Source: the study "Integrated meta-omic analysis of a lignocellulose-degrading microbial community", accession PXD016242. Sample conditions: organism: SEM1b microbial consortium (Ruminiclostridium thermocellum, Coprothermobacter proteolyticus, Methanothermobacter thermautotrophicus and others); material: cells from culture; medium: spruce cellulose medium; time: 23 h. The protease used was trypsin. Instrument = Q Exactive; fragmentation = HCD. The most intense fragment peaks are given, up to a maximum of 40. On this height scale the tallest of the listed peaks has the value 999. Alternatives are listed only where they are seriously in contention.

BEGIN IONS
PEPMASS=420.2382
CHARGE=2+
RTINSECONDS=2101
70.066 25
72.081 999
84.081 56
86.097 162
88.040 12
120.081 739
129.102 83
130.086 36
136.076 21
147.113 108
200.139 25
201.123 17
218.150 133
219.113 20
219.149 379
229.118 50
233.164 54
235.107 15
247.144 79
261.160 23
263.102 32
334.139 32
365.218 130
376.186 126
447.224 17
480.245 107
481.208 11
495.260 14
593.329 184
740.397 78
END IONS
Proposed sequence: VFIDFAK - very strong, 99%
Formula: C42H62N8O10; Share of listed intensity explained: 98%; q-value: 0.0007; Taxon: Thermoclostridium stercorarium; Order taken from the database: none
Fragment ions:
72.081 immonium V
120.081 immonium F
219.149 a2
593.329 y5
86.097 immonium L/I
218.150 y2
365.218 y3
376.186 int(FID)
147.113 y1
480.245 y4
129.102 y1-H2O
247.144 b2
740.397 y6
84.081 immonium K-NH3
233.164 int(FI-CO)
229.118 int(ID)
130.086 y1-NH3
263.102 int(DF)
334.139 int(DFA)
200.139 y2-H2O
261.160 int(FI)
219.113 int(FA)
201.123 y2-NH3
447.224 int(IDFA)
235.107 int(DF-CO)
88.040 immonium D